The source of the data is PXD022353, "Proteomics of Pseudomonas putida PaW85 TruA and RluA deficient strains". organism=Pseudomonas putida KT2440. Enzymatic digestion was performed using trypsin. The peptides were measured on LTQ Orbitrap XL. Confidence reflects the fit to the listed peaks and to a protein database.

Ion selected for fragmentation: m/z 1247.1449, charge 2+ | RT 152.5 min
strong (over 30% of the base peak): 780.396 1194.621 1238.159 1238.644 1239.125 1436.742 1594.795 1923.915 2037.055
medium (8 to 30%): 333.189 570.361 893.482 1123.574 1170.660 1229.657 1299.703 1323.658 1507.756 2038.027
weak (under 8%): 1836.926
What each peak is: y3 at 333.189, b5 at 570.361, y7 at 780.396, y8 at 893.482, y10 at 1123.574, b11 at 1170.660, y11 at 1194.621, precursor-H2O 2+ at 1238.159, precursor-NH3 2+ at 1238.644, b12 at 1299.703, y12 at 1323.658, y13 at 1436.742, y14 at 1507.756, y15 at 1594.795, y17 at 1836.926, y18 at 1923.915, y19 at 2037.055
Possible identities:
1. KQSIISNQSALEATEIGYQVGTR 99%
Modified residues: none | Theoretical neutral mass: 2492.2871 Da | Matched intensity: 85% | Backbone bonds with an ion: 12 of 22 | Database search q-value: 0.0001 | Protein match: Outer membrane efflux protein (PP_4923, Q88DA4) | Taxon: Pseudomonas putida | Precursor neutral mass: 2492.275 Da